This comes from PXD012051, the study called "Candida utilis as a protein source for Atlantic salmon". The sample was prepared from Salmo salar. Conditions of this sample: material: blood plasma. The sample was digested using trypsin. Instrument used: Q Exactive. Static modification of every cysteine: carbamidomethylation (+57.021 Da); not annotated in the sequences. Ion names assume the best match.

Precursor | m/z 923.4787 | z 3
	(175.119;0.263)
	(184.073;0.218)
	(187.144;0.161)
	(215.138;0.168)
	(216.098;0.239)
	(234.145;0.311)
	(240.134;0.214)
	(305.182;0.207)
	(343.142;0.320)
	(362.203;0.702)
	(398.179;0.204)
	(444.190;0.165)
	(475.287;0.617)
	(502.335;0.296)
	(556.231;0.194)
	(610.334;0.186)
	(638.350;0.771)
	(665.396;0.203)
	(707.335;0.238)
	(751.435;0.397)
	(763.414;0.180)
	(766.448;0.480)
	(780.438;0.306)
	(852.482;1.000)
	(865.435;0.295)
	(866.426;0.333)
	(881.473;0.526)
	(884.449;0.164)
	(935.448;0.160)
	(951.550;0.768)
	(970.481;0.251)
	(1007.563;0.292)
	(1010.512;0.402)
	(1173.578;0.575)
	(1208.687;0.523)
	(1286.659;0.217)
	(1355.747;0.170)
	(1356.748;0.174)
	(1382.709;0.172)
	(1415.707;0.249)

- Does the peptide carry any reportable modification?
  Yes. Reportable: cyclisation to pyroglutamate on the N-terminus.

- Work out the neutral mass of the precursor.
  Mass (neutral) 2767.414 Da, computed as (m/z − 1.00728) × 3.

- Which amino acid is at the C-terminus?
  Lysine [K].

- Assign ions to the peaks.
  {"y2+ +SK": 234.145, "y3+ +A": 305.182, "y4+ +G": 362.203, "y5+ +L": 475.287, "y6+ +Y": 638.350, "y7+ +L": 751.435, "y8+ +T": 852.482, "y9+ +V": 951.550, "y12+ +GSL": 1208.687, "y13+ +F": 1355.747, "b2+ +[Gln->pyro-Glu]-QK": 240.134, "b5+ +DSN": 556.231, "b9+": 970.481, "b13++": 707.335, "b8-H2O+": 865.435, "b8-NH3+": 866.426, "internal TL-CO": 187.144, "internal TL": 215.138, "internal NT": 216.098, "internal PMN": 343.142, "internal PMNT": 444.190, "y13+ 13C": 1356.748}

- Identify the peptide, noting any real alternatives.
  [Gln->pyro-Glu]-QKDSNTLLSPMNTFGSLVTLYLGASK 99%

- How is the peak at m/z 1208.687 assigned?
  mz=1208.687; ion=y12+; description=the last 12 residues (GSLVTLYLGASK), charge 1+

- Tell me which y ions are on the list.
  y2, y3, y4, y5, y6, y7, y8, y9, y12 and y13.

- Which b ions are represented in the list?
  b2, b5, b9 and b13.

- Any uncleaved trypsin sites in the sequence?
  missed=1; after K2.